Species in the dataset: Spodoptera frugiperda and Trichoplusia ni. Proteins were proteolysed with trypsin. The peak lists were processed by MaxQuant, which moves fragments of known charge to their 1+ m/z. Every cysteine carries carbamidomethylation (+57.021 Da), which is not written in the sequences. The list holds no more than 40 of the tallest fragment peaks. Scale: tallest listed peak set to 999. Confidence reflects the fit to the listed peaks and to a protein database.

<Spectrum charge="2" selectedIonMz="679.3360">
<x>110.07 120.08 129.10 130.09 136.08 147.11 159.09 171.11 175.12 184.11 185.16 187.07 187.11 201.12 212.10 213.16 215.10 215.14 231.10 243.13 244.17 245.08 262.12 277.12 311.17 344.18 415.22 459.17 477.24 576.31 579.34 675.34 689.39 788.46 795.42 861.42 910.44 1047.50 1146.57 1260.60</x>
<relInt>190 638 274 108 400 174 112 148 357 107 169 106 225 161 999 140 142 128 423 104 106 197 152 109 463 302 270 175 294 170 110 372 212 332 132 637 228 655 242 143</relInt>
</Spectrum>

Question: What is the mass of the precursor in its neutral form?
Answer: 1356.657 Da, the result of (m/z minus 1.00728) times 2.

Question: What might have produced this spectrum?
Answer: PNVWWSLNGER (0.99)

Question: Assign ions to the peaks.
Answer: 175.12 (y1); 675.34 (y6); 861.42 (y7); 1047.50 (y8); 1146.57 (y9); 1260.60 (y10); 212.10 (b2); 311.17 (b3); 184.11 (a2); 159.09 (Imm-W)

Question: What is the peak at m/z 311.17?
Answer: The m/z 311.17 peak is b3, meaning the first 3 residues (PNV), charge 1+.

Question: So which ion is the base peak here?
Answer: Ion b2 is the peak at m/z 212.10: the first 2 residues (PN), charge 1+.

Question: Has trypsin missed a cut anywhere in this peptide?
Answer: No site was missed.

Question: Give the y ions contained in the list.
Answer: y1, y6, y7, y8, y9 and y10.